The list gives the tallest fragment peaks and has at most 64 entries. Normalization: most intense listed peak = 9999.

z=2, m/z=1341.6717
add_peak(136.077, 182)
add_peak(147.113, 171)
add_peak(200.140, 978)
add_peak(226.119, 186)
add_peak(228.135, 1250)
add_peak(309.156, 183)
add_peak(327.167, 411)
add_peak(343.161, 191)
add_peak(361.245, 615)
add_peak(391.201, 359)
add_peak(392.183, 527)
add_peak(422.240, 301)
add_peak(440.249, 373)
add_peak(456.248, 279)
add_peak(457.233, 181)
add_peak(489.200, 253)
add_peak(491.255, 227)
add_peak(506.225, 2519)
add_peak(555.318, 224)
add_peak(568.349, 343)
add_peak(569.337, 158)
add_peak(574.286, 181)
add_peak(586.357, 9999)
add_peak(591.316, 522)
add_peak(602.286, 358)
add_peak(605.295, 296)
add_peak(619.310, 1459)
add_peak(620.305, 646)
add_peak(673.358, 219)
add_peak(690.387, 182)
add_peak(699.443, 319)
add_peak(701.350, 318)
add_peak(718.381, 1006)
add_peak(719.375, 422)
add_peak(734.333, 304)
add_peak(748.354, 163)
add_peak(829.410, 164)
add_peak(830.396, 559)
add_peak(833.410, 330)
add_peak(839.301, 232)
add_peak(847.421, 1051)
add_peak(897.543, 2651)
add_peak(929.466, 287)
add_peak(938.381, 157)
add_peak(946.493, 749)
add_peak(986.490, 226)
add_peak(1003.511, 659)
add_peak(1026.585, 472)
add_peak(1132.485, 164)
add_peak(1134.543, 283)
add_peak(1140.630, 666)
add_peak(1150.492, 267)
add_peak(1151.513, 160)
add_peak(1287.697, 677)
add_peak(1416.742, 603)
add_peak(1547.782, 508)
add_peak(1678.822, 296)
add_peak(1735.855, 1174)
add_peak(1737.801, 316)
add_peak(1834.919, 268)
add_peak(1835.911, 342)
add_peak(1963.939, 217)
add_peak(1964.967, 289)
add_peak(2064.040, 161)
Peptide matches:
  NIYDIVEVGMMEFNEPTIPQTIK via the M+1 peak (90%)
Mods: none
Formula: C120H189N27O38S2
Monoisotopic mass: 2680.3128 Da
Precursor neutral mass: 2681.329 Da (M+1 peak)
Order not shown by the fragments: N1-I2, P16-T17, P19-Q20, T21-I22
Interpreted peaks:
add_peak(136.077, 182) Imm-Y
add_peak(147.113, 171) y1
add_peak(200.140, 978) a2
add_peak(226.119, 186) int PQ
add_peak(228.135, 1250) b2
add_peak(309.156, 183) int PQT-H2O
add_peak(327.167, 411) int PQT
add_peak(343.161, 191) none
add_peak(361.245, 615) y3
add_peak(391.201, 359) b3
add_peak(392.183, 527) int IYD
add_peak(422.240, 301) none
add_peak(440.249, 373) int TIPQ
add_peak(456.248, 279) none
add_peak(457.233, 181) int DIVE
add_peak(489.200, 253) b4-NH3
add_peak(491.255, 227) int YDIV
add_peak(506.225, 2519) b4
add_peak(555.318, 224) none
add_peak(568.349, 343) y5-H2O
add_peak(569.337, 158) none
add_peak(574.286, 181) none
add_peak(586.357, 9999) y5
add_peak(591.316, 522) a5
add_peak(602.286, 358) b5-NH3
add_peak(605.295, 296) none
add_peak(619.310, 1459) b5
add_peak(620.305, 646) none
add_peak(673.358, 219) none
add_peak(690.387, 182) a6
add_peak(699.443, 319) y6
add_peak(701.350, 318) b6-NH3
add_peak(718.381, 1006) b6
add_peak(719.375, 422) none
add_peak(734.333, 304) none
add_peak(748.354, 163) none
add_peak(829.410, 164) b7-H2O
add_peak(830.396, 559) b7-NH3
add_peak(833.410, 330) none
add_peak(839.301, 232) none
add_peak(847.421, 1051) b7
add_peak(897.543, 2651) y8
add_peak(929.466, 287) b8-NH3
add_peak(938.381, 157) none
add_peak(946.493, 749) b8
add_peak(986.490, 226) b9-NH3
add_peak(1003.511, 659) b9
add_peak(1026.585, 472) y9
add_peak(1132.485, 164) none
add_peak(1134.543, 283) b10
add_peak(1140.630, 666) y10
add_peak(1150.492, 267) none
add_peak(1151.513, 160) none
add_peak(1287.697, 677) y11
add_peak(1416.742, 603) y12
add_peak(1547.782, 508) y13
add_peak(1678.822, 296) y14
add_peak(1735.855, 1174) y15
add_peak(1737.801, 316) none
add_peak(1834.919, 268) y16
add_peak(1835.911, 342) y16 M+1
add_peak(1963.939, 217) y17
add_peak(1964.967, 289) none
add_peak(2064.040, 161) none

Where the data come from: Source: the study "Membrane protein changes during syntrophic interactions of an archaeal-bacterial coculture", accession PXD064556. Species listed for the study: Nitratidesulfovibrio vulgaris str. Hildenborough and Methanococcus maripaludis S2. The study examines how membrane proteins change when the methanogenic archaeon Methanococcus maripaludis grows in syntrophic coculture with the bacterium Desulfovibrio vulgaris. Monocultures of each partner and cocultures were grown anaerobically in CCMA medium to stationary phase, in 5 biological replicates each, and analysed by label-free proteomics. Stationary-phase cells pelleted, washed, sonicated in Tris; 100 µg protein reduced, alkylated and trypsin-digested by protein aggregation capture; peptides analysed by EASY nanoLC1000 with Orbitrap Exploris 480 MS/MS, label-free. Conditions of this sample: treatment: monoculture; material: whole cells; medium: CCMA medium, anaerobic, 37 °C; time: stationary phase. The digest was prepared with trypsin. Setup: Orbitrap Exploris 480, HCD.